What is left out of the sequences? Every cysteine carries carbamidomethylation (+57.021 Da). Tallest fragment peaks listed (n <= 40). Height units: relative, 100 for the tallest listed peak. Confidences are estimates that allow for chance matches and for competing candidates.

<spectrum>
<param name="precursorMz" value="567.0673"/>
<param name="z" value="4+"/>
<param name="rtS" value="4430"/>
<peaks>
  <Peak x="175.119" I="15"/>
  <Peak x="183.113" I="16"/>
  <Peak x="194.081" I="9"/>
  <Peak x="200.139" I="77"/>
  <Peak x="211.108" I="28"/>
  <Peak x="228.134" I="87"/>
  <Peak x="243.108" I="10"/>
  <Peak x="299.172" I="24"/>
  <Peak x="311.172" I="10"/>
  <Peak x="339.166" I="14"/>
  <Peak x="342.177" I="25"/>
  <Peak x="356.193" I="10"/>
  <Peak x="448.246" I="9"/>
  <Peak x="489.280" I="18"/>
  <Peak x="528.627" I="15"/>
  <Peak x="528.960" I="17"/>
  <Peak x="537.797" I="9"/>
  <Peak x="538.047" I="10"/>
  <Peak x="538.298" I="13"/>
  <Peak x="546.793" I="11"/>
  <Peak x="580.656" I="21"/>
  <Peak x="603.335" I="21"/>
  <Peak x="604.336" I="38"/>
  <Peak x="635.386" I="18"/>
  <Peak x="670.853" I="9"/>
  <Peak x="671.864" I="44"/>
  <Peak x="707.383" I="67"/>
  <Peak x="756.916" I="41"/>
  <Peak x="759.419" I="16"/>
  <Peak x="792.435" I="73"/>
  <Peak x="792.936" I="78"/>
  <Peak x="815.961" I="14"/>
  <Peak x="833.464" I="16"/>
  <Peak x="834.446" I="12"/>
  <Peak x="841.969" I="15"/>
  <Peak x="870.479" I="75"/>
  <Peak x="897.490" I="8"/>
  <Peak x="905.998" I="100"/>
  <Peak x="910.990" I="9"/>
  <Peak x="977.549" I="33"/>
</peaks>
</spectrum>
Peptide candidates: {"VQNIAGVAVAHIN[Deamidated]GFISELRR": "99%"}
Error: +0.5 ppm | Explained intensity: 86% | Cleavages seen: 13 of 20 | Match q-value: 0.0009 | Neutral mass: 2264.240 Da
Labelled peaks: 175.119 [y1], 977.549 [y8], 489.280 [y8(2+)], 546.793 [y9(2+)], 603.335 [y10(2+)], 671.864 [y11(2+)], 448.246 [y11(3+)], 707.383 [y12(2+)], 756.916 [y13(2+)], 792.435 [y14(2+)], 528.627 [y14(3+)], 841.969 [y15(2+)], 870.479 [y16(2+)], 580.656 [y16(3+)], 905.998 [y17(2+)], 604.336 [y17(3+)], 228.134 [b2], 342.177 [b3], 833.464 [y15-17(2+)], 897.490 [y17-17(2+)], 211.108 [b2-17], 200.139 [a2], 243.108 [int(QN)], 299.172 [int(NIA)], 356.193 [int(QNI)], 528.960 [y14(3+) isotope], 792.936 [y14(2+) isotope]

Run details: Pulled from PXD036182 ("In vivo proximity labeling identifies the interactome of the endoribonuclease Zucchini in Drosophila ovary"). Species of origin: Drosophila melanogaster. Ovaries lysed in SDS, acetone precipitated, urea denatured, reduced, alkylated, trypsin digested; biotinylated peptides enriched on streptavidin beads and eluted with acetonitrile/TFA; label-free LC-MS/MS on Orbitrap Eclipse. The sample: material: ovary; genotype: transgenic Zucchini-TurboID; treatment: bait: Zucchini-TurboID; extract: streptavidin-enriched biotinylated peptides. Proteins were digested with trypsin. Spectra from Orbitrap Eclipse, fragmentation method HCD.